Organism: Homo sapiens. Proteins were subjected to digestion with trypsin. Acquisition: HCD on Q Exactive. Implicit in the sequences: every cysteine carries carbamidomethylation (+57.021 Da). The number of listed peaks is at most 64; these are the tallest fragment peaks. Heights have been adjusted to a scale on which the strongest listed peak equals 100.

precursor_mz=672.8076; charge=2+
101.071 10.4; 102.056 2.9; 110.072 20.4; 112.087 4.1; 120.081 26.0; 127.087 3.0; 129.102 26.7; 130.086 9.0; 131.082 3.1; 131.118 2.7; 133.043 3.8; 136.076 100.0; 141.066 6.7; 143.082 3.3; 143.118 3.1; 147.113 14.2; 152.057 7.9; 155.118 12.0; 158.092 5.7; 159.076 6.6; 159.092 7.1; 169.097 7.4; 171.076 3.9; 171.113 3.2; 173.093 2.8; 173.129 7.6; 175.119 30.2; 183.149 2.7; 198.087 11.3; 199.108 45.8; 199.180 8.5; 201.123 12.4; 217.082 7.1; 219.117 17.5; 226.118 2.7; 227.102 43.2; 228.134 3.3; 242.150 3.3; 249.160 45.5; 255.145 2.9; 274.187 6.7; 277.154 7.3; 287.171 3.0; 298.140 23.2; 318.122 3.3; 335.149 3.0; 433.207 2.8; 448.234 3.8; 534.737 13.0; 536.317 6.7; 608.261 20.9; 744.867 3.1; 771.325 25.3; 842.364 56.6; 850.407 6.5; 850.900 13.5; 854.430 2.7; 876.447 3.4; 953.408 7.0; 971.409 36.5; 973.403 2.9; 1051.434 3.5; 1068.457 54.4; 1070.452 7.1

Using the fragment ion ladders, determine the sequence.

The precursor sits at m/z 672.8076 with charge 2+, so the neutral mass is 1343.601 Da.

y-ion ladder, read starting at the C-terminus, from H2O plus a proton (19.018):
y1 175.119: +156.101 = R
y2 335.149: +160.030 = C(+57.02)
y3 448.234: +113.085 = L/I
y4 608.261: +160.027 = C(+57.02)
y5 771.325: +163.064 = Y
y6 842.364: +71.039 = A
y7 971.409: +129.045 = E
y8 1068.457: +97.048 = P
Last y ion to MH+: 276.15 = perhaps L/I + Y (order unknown)

Reading, N- to C-terminus: <gap 276.15>PEAYCLCR (unresolved stretches are given as masses). Any L could be I.

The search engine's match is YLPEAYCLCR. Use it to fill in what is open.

Gap 276.15 -> YL (276.147)
The peptide's calculated mass is 1343.600 Da.

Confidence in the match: 0.99
Matched peaks:
- y1, 175.12
- y2, 335.15
- y3, 448.23
- y4, 608.26
- y5, 771.33
- y6, 842.36
- y7, 971.41
- y8, 1068.46
- y8++, 534.74
- b2, 277.15
- y1-NH3, 158.09
- y2-NH3, 318.12
- y8-NH3, 1051.43
- a2, 249.16
- int. PE-CO, 199.11
- int. PE, 227.10
- int. PEA, 298.14
- immonium E, 102.06
- immonium R-NH3, 112.09
- immonium C(cam), 133.04
- immonium Y, 136.08